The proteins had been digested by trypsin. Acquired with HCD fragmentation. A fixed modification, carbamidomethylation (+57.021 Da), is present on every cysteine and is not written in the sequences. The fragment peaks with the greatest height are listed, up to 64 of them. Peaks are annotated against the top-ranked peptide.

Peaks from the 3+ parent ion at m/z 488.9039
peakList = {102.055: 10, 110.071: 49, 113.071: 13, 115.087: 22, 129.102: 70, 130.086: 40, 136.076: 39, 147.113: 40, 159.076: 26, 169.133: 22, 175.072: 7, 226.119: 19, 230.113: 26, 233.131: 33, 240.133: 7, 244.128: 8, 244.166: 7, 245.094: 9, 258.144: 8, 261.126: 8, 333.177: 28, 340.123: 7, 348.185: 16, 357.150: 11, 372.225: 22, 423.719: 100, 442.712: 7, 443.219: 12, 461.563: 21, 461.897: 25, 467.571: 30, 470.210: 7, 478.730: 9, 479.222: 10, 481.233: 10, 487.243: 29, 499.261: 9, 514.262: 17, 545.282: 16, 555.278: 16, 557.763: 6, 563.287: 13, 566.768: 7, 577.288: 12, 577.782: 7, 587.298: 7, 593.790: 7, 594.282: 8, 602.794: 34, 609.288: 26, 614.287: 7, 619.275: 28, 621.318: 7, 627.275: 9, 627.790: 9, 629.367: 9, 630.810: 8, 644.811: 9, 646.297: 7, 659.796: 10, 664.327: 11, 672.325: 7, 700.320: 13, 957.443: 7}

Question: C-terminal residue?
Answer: Residue: lysine (K).

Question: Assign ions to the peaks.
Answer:
m/z 147.113: y1+ +K
m/z 333.177: y3+ +GE
m/z 423.719: y7++
m/z 481.233: y8++ +N(+0.98)
m/z 545.282: y9++ +K
m/z 602.794: y10++ +D
m/z 261.126: b2+ +M(+15.99)I
m/z 619.275: b5+ +DKN(+0.98)
m/z 566.768: b9++
m/z 659.796: b11++ +GE
m/z 129.102: y1-H2O+
m/z 130.086: y1-NH3+
m/z 258.144: y2-H2O+
m/z 593.790: y10-H2O++
m/z 594.282: y10-NH3++
m/z 555.278: b5-CH4SO+
m/z 557.763: b9-H2O++
m/z 233.131: a2+
m/z 467.571: parent-CH4SO+++
m/z 514.262: internal N(+0.98)LRE
m/z 102.055: immonium E

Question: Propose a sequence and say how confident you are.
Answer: M(+15.99)IDKN(+0.98)LREDGEK - very strong, 99%

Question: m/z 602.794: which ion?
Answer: m/z: 602.794 | Ion: y10++ | Description: the last 10 residues (DKNLREDGEK), charge 2+

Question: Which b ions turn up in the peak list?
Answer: b2, b5, b9 and b11.

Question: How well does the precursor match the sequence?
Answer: The calculated m/z is 488.9048, so the error is -1.9 ppm.

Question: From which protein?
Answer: Guanine nucleotide-binding protein G(i) subunit alpha-2 (GNAI2, P04899), residues 18 to 29.